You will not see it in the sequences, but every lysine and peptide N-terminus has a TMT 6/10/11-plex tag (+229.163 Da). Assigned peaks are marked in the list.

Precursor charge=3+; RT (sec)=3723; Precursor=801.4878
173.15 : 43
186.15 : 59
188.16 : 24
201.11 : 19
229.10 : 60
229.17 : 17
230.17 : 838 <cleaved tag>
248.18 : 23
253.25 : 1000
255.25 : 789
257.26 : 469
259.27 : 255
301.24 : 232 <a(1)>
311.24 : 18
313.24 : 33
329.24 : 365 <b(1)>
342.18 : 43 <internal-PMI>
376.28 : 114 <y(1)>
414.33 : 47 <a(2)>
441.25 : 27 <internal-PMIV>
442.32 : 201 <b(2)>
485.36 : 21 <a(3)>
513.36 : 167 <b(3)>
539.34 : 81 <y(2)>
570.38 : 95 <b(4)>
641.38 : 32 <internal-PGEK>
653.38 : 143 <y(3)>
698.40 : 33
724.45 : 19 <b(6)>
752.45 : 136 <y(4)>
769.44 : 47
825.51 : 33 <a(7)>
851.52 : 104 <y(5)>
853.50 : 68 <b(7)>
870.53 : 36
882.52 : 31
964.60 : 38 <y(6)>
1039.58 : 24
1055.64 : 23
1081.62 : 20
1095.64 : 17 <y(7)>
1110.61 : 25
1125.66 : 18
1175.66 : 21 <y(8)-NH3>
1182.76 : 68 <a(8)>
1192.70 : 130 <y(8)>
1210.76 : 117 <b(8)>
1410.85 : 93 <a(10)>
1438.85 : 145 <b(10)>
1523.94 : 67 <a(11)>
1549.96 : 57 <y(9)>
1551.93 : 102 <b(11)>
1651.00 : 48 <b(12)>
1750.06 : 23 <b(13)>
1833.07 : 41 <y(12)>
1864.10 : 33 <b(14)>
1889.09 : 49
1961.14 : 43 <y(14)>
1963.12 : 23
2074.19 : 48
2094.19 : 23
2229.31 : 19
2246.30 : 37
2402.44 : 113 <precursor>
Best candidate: VIAGPGEKPMIVVNYK (confidence 0.99)
Elemental formula: C103[13C]12H191N22[15N]3O27S; Monoisotopic mass: 2401.4376 Da; Precursor error: +1.7 ppm; Intensity explained: 55%; Residues the ladder does not order: P5-G6

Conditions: The material is from Lathyrus oleraceus subsp. oleraceus. Sample details: material: seed protein isolate. The digesting enzyme was trypsin. MS used: Q Exactive.